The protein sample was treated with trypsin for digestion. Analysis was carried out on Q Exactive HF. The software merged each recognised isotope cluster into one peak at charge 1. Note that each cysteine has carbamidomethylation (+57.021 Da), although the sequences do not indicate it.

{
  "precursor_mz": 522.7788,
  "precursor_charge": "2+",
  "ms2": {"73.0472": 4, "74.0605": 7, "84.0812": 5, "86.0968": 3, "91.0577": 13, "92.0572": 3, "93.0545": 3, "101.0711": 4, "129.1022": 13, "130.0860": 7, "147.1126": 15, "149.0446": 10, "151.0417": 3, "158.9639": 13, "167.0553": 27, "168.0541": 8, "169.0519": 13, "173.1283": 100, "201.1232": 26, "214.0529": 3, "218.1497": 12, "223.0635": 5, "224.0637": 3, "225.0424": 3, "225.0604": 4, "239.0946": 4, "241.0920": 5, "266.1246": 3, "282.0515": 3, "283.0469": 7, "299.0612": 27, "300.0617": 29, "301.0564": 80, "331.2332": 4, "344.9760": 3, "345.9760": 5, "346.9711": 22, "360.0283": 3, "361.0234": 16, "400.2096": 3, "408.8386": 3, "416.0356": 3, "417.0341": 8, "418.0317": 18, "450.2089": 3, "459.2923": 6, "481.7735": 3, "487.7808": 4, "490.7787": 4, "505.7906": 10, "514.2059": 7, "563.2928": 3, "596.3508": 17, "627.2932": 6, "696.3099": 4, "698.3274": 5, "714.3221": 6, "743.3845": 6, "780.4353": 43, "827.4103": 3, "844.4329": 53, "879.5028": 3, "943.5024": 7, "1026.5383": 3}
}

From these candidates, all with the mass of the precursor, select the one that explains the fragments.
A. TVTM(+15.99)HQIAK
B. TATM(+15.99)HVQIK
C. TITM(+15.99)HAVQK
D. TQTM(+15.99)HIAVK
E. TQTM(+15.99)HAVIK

A fits best. Matched b and y ions stand at 11 for A, 2 for B, 2 for C, 2 for D and 2 for E.

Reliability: 99%
Peak identities: 74.0605 [a1+]; 84.0812 [immonium K-NH3]; 86.0968 [immonium L/I]; 101.0711 [immonium Q]; 129.1022 [y1-H2O+]; 130.0860 [y1-NH3+]; 147.1126 [y1+]; 173.1283 [a2+]; 201.1232 [b2+]; 218.1497 [y2+]; 331.2332 [y3+]; 459.2923 [y4+]; 490.7787 [parent-CH4SO++]; 514.2059 [int TM(+15.99)HQ]; 596.3508 [y5+]; 696.3099 [b6-H2O+]; 714.3221 [b6+]; 743.3845 [y6+]; 780.4353 [y7-CH4SO+]; 827.4103 [b7+]; 844.4329 [y7+]; 879.5028 [y8-CH4SO+]; 943.5024 [y8+]